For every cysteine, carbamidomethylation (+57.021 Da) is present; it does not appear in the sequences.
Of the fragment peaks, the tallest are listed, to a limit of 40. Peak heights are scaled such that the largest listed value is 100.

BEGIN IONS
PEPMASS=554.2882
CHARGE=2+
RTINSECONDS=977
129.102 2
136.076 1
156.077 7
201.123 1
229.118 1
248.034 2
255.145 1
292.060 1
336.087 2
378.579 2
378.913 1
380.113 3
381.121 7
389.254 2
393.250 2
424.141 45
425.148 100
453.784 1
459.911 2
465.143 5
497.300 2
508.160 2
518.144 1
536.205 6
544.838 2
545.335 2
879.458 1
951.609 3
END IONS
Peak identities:
mz,ion
136.08,immonium Y
201.12,a_2
229.12,b_2
879.46,y_7
Candidates:
1) LDIERPTYT, probability 60%
2) none of these, probability 40%
Observed mass: 1106.562 Da

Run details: Organism of origin: Homo sapiens. Conditions of this sample: strain: A375; material: melanoma cells; extract: MHC class I immunopeptides (mild acid elution); method: Orbitrap Astral, data dependent acquisition. The samples were not digested with a protease. Fragmentation used: HCD.